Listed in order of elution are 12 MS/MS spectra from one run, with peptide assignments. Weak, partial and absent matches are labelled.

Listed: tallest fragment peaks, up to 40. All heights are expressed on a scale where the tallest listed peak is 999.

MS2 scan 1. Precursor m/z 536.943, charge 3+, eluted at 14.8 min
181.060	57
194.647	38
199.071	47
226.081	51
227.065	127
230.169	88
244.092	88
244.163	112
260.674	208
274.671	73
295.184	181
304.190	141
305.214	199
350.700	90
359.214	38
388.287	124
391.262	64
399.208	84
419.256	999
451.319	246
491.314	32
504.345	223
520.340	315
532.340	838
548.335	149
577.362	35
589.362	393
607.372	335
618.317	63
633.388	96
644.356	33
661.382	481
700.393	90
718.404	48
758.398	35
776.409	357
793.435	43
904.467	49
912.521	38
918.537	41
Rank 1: (tmtpro)-NLEDQSS(ph)K(tmtpro)
How sure: very high, 99%
Formula: C52[13C]14H112N13[15N]4O26P
Matched intensity: 71%
Precursor neutral mass: 1607.807 Da
Order taken from the database: none
Annotation: y1 +K(tmtpro) 451.319; y2 +S(ph) 618.317; b1 +(tmtpro)-N 419.256; b2 +L 532.340; b3 +E 661.382; b4 +D 776.409; b5 +Q 904.467; y2-H3PO4 520.340; y2-H3PO4^2 260.674; y3-H3PO4 607.372; y3-H3PO4^2 304.190; b3-NH3 644.356; b4-H2O 758.398; a1 391.262; a2 504.345; a3 633.388; internal-DQ 244.092; cleaved tag 305.214

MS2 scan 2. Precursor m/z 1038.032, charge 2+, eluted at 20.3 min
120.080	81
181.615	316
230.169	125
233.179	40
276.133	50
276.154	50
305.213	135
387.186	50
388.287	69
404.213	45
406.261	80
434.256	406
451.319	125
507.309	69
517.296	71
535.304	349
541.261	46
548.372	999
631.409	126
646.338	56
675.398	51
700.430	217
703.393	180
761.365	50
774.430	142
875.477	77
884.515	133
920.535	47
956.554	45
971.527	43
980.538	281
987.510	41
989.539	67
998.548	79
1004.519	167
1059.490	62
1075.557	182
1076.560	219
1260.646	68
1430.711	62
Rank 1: (tmtpro)-ETPAATEAPSST(ph)PK(tmtpro)
How sure: high, 90%
Also possible: (tmtpro)-ETPAATEAPS(ph)STPK(tmtpro) [very low, 5%]
The peaks do not settle the modification site.
Formula: C74[13C]14H146N17[15N]4O33P
Matched intensity: 62%
Precursor neutral mass: 2074.049 Da
Order taken from the database: P3-A4, P9-T12
Annotation (top candidate): y1 +K(tmtpro) 451.319; y2 +P 548.372; b1 +(tmtpro)-E 434.256; b2 +T 535.304; b4 +PA 703.393; b5 +A 774.430; b6 +T 875.477; b7 +E 1004.519; b8 +A 1075.557; y3-H3PO4 631.409; b2-H2O 517.296; a1 406.261; a2 507.309; a4 675.398; internal-PAATEA 541.261; cleaved tag 305.213; b8 iso1 1076.560

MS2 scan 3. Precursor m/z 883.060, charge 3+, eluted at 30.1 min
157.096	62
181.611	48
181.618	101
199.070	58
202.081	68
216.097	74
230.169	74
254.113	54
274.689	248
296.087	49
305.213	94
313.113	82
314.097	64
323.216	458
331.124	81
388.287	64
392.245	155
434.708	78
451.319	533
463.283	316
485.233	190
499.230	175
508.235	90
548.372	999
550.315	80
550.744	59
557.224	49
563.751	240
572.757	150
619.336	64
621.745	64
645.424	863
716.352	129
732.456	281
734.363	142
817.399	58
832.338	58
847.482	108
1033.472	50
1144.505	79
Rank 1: (tmtpro)-SASS(ph)DTS(ph)EELNSQDSPPK(tmtpro)
How sure: low, 40%
Also possible: (tmtpro)-SASS(ph)DTSEELNS(ph)QDSPPK(tmtpro) [very low, 35%]; (tmtpro)-SASS(ph)DT(ph)SEELNSQDSPPK(tmtpro) [very low, 20%]
The peaks do not settle the modification site.
Precursor neutral mass: 2646.158 Da
Annotation (top candidate): y1 +K(tmtpro) 451.319; y2 +P 548.372; y2^2 274.689; y3 +P 645.424; y3^2 323.216; y4 +S 732.456; y5 +D 847.482; b1 +(tmtpro)-S 392.245; b2 +A 463.283; b3 +S 550.315; b5 +S(ph)D 832.338; b4-H3PO4 619.336; b5-H3PO4 734.363; internal-NS 202.081; internal-SQ 216.097; internal-SQD-H2O 313.113; internal-SQD 331.124; cleaved tag 305.213

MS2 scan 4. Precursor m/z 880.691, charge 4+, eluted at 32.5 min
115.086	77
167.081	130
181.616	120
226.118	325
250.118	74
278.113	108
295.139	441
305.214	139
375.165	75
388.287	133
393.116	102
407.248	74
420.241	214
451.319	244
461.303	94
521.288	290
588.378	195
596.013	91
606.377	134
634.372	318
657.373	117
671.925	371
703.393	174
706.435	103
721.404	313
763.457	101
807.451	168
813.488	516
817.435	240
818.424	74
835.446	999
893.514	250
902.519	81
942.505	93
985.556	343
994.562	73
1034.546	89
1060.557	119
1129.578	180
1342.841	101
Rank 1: (tmtpro)-DTLSNPQS(ph)PQPSPYNS(ph)PK(tmtpro)PQHK(tmtpro)
How sure: high, 95%
Formula: C130[13C]21H240N34[15N]6O51P2
Matched intensity: 83%
Precursor neutral mass: 3518.735 Da
Order taken from the database: P6-Q7, S8-Q10, P11-S12, P13-S16, P17-K18, P19-Q20
Annotation: y1 +K(tmtpro) 451.319; y2 +H 588.378; y4 +PQ 813.488; y4^2 407.248; y6 +PK(tmtpro) 1342.841; y6^2 671.925; y10^2 942.505; y12^2 +PS 1034.546; b1 +(tmtpro)-D 420.241; b2 +T 521.288; b3 +L 634.372; b4 +S 721.404; b5 +N 835.446; b7 +PQ 1060.557; y7-H3PO4^2 706.435; y8-H3PO4^2 763.457; y10-H3PO4^2 893.514; y12-H3PO4^2 985.556; b4-H2O 703.393; b5-H2O 817.435; b5-NH3 818.424; b8-H3PO4 1129.578; a3 606.377; a5 807.451; internal-PQ 226.118; internal-YN-CO 250.118; internal-YN 278.113; internal-PYN 375.165; internal-PQS(ph) 393.116; cleaved tag 305.214

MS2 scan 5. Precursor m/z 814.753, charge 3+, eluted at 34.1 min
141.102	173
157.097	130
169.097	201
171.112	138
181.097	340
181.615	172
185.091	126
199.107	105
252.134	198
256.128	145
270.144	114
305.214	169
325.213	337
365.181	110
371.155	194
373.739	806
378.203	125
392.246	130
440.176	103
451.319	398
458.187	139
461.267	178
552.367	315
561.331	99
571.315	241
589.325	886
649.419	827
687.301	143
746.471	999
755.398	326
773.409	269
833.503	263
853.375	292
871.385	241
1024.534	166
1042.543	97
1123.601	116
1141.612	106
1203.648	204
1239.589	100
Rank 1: (tmtpro)-SS(ph)QPSPTAVPASDSPPTK(tmtpro)
How sure: high, 95%
Formula: C90[13C]14H171N22[15N]4O38P
Matched intensity: 86%
Precursor neutral mass: 2441.237 Da
Order taken from the database: S2-Q3, P4-S5, P6-V9, P10-D13
Annotation: y1 +K(tmtpro) 451.319; y2 +T 552.367; y3 +P 649.419; y3^2 325.213; y4 +P 746.471; y4^2 373.739; y5 +S 833.503; y9 1203.648; b1 +(tmtpro)-S 392.246; b3 +S(ph)Q 687.301; b5 +PS 871.385; b9 1239.589; b2-H3PO4 461.267; b3-H3PO4 589.325; b5-H3PO4 773.409; b5-H2O 853.375; b8-H3PO4 1042.543; b9-H3PO4 1141.612; internal-PA-CO 141.102; internal-PS-CO 157.097; internal-PA 169.097; internal-AV 171.112; internal-PT-H2O 181.097; internal-PS 185.091; internal-PT 199.107; internal-PTA-H2O 252.134; internal-PAS 256.128; internal-PTA 270.144; internal-PASD 371.155; internal-PASDS 458.187; cleaved tag 305.214

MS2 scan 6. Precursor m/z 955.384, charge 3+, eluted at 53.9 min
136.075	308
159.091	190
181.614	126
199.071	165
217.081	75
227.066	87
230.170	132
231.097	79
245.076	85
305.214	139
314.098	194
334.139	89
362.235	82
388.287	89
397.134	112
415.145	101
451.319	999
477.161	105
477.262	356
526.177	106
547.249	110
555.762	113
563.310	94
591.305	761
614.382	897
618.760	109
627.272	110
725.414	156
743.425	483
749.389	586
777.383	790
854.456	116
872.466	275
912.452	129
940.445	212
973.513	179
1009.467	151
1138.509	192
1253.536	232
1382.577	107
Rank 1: (tmtpro)-GDNWYS(ph)EDEDT(ph)DTEEYK(tmtpro)
How sure: very high, 98%
Formula: C104[13C]14H170N22[15N]4O52P2
Matched intensity: 84%
Precursor neutral mass: 2863.130 Da
Order taken from the database: S6-D12
Annotation: y1 +K(tmtpro) 451.319; y2 +Y 614.382; y3 +E 743.425; y4 +E 872.466; y5 +T 973.513; b1 +(tmtpro)-G 362.235; b2 +D 477.262; b3 +N 591.305; b4 +W 777.383; b5 +Y 940.445; y3-H2O 725.414; y4-H2O 854.456; b6-H3PO4 1009.467; b7-H3PO4 1138.509; b8-H3PO4 1253.536; b9-H3PO4 1382.577; a3 563.310; a4 749.389; a5 912.452; internal-DT-H2O 199.071; internal-DT 217.081; internal-ED-H2O 227.066; internal-TE 231.097; internal-ED 245.076; imm. Y 136.075; imm. W 159.091; cleaved tag 305.214

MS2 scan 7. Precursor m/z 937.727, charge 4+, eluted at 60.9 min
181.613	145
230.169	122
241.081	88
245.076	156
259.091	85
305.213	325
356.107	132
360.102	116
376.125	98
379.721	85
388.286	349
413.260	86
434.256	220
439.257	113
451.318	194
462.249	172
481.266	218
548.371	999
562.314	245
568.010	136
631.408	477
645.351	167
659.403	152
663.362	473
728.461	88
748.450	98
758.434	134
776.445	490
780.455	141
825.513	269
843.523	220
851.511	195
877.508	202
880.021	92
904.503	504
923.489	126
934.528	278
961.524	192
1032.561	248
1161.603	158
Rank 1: (tmtpro)-EQTLQGAEEDEDLEGPPSYK(tmtpro)PPT(ph)PK(tmtpro)
How sure: very high, 99%
Formula: C143[13C]21H259N32[15N]6O58P
Matched intensity: 78%
Precursor neutral mass: 3746.879 Da
Order taken from the database: E9-K20, P21-T23
Annotation: y1 +K(tmtpro) 451.318; y2 +P 548.371; y5 +PPT(ph) 923.489; y5^2 462.249; b1 +(tmtpro)-E 434.256; b2 +Q 562.314; b3 +T 663.362; b4 +L 776.445; b5 +Q 904.503; b6 +G 961.524; b7 +A 1032.561; b8 +E 1161.603; y3-H3PO4 631.408; y4-H3PO4 728.461; y5-H3PO4 825.513; y5-H3PO4^2 413.260; y10-H3PO4^2 851.511; y11-H3PO4^2 880.021; b3-H2O 645.351; b4-H2O 758.434; a4 748.450; internal-EE-H2O 241.081; internal-ED 245.076; internal-EE 259.091; internal-DED 360.102; internal-PPT(ph) 376.125; internal-PSYK(tmtpro) 780.455; internal-PPSYK(tmtpro) 877.508; cleaved tag 305.213

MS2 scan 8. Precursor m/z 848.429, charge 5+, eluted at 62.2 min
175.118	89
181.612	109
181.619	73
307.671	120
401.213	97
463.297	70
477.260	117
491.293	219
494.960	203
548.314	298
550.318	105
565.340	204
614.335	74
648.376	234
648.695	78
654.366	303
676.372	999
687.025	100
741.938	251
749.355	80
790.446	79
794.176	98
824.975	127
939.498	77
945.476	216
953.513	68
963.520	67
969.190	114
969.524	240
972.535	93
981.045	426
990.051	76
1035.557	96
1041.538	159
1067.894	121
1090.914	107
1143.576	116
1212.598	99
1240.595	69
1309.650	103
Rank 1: (tmtpro)-WGQPPS(ph)PTPVPRPPDADPNTPS(ph)PK(tmtpro)PLEGRPER
How sure: moderate, 70%
Also possible: (tmtpro)-WGQPPSPT(ph)PVPRPPDADPNTPS(ph)PK(tmtpro)PLEGRPER [very low, 15%]
The peaks do not settle the modification site.
Precursor neutral mass: 4237.109 Da
Annotation (top candidate): y1 +R 175.118; y3 +PE 401.213; y5 +GR 614.335; y5^2 307.671; y8 +PLE 953.513; y8^2 477.260; y10^2 +PK(tmtpro) 741.938; y10^3 494.960; y15^3 687.025; b1 +(tmtpro)-W 491.293; b2 +G 548.314; b3 +Q 676.372; y12-H3PO4^2 824.975; y15-H3PO4^2 981.045; b6-H3PO4 939.498; b17-H3PO4^2 1041.538; a1 463.297; a3 648.376

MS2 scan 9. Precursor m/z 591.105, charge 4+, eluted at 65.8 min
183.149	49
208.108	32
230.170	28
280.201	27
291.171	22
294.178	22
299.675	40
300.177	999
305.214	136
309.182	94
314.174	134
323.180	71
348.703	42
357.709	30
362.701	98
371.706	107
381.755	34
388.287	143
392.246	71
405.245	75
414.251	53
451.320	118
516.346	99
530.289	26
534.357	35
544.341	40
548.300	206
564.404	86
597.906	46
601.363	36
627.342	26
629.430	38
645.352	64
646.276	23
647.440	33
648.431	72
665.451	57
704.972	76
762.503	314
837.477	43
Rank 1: (tmtpro)-SSS(ph)PPILTK(tmtpro)PTLK(tmtpro)
How sure: moderate, 75%
Also possible: (tmtpro)-SS(ph)SPPILTK(tmtpro)PTLK(tmtpro) [very low, 20%]
The peaks do not settle the modification site.
Precursor neutral mass: 2360.391 Da
Annotation (top candidate): y1 +K(tmtpro) 451.320; y2 +L 564.404; y3 +T 665.451; y4 +P 762.503; y4^2 381.755; y5^2 +K(tmtpro) 597.906; y6^2 +T 648.431; y7^2 +L 704.972; b1 +(tmtpro)-S 392.246; b3 +SS(ph) 646.276; y3-H2O 647.440; b3-H3PO4 548.300; b4-H3PO4 645.352; cleaved tag 305.214

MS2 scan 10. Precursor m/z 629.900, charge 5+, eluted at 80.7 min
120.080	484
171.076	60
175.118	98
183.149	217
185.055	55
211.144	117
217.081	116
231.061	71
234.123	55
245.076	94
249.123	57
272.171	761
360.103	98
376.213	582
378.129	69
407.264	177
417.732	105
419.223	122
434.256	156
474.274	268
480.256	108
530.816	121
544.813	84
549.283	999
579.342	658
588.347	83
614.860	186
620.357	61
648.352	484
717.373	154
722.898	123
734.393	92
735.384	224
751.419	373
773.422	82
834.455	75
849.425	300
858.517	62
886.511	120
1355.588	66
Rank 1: (tmtpro)-EDVSNFDDEFTSEAPILT(ph)PPREPR
How sure: very high, 99%
Formula: C128[13C]7H207N32[15N]2O50P
Matched intensity: 92%
Precursor neutral mass: 3144.464 Da
Order taken from the database: F6-E9, F10-A14, P15-T18, P19-E22
Annotation: y1 +R 175.118; y2 +P 272.171; y6 751.419; y6^2 376.213; y10^3 419.223; b1 +(tmtpro)-E 434.256; b2 +D 549.283; b3 +V 648.352; b4 +S 735.384; b5 +N 849.425; b9 1355.588; y6-NH3 734.393; y7-H3PO4 834.455; y7-H3PO4^2 417.732; y8-H3PO4^2 474.274; y9-H3PO4^2 530.816; y10-H3PO4^2 579.342; y11-H3PO4^2 614.860; y13-H3PO4^2 722.898; y14-H3PO4^2 773.422; b4-H2O 717.373; a3 620.357; internal-PI-CO 183.149; internal-PI 211.144; internal-SE 217.081; internal-DD 231.061; internal-DE 245.076; internal-FT 249.123; internal-DDE 360.103; internal-FDD 378.129; internal-PPRE 480.256; imm. F 120.080

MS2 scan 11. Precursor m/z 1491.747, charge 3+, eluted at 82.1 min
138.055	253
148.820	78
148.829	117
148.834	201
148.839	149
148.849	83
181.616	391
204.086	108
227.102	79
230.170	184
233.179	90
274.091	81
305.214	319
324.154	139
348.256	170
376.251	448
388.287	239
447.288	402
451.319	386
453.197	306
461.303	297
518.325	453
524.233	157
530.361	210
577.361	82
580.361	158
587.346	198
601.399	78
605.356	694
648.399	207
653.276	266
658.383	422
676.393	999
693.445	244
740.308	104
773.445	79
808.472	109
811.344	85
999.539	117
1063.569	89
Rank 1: (tmtpro)-AAASAPPEEAESAQASLAPK(tmtpro)PQEDELDS(ph)WDLEK(tmtpro)
How sure: high, 85%
Formula: C173[13C]21H306N41[15N]6O70P
Matched intensity: 73%
Precursor neutral mass: 4472.219 Da
Order taken from the database: P7-E8, E9-W29
Annotation: y1 +K(tmtpro) 451.319; y2 +E 580.361; y3 +L 693.445; y4 +D 808.472; b1 +(tmtpro)-A 376.251; b2 +A 447.288; b3 +A 518.325; b4 +S 605.356; b5 +A 676.393; b6 +P 773.445; b8 +PE 999.539; y6-H3PO4 1063.569; b4-H2O 587.346; b5-H2O 658.383; a1 348.256; a4 577.361; a5 648.399; internal-PE 227.102; internal-PPE 324.154; internal-PPEE 453.197; internal-PPEEA 524.233; internal-PK(tmtpro) 530.361; internal-APK(tmtpro) 601.399; internal-PPEEAE 653.276; cleaved tag 305.214

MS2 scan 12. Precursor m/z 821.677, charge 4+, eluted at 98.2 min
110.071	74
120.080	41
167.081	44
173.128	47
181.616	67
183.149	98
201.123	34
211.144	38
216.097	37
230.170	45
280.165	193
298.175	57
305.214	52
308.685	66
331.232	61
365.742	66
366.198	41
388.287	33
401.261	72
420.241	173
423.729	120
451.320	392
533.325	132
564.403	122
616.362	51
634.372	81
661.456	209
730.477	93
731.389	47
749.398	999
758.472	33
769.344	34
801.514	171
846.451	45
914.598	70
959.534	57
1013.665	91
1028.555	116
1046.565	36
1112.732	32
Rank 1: (tmtpro)-DITDPLSLNTC(cam)TDEGHVVLAS(ph)PLK(tmtpro)
How sure: very high, 99%
Formula: C127[13C]14H234N31[15N]4O49PS
Matched intensity: 88%
Precursor neutral mass: 3282.679 Da
Order taken from the database: L8-S21
Annotation: y1 +K(tmtpro) 451.320; y2 +L 564.403; y3 +P 661.456; y3^2 331.232; b1 +(tmtpro)-D 420.241; b2 +I 533.325; b3 +T 634.372; b4 +D 749.398; b5 +P 846.451; b6 +L 959.534; b7 +S 1046.565; y4-H3PO4 730.477; y4-H3PO4^2 365.742; y5-H3PO4 801.514; y5-H3PO4^2 401.261; y6-H3PO4 914.598; y7-H3PO4 1013.665; y8-H3PO4 1112.732; b3-H2O 616.362; b4-H2O 731.389; b7-H2O 1028.555; internal-LS-CO 173.128; internal-PL-CO 183.149; internal-LS 201.123; internal-PL 211.144; internal-NT 216.097; internal-PLS-H2O 280.165; internal-PLS 298.175; imm. H 110.071; cleaved tag 305.214

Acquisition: The sample was obtained from Homo sapiens. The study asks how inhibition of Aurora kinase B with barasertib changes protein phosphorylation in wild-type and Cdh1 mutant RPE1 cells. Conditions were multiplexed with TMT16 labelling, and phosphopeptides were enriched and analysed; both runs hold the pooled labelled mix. Sample details: strain: RPE1; material: cells; tmt mix: wild type and Cdh1 mutant, barasertib and untreated. Digestion enzyme: trypsin. Acquired on Orbitrap Eclipse with HCD.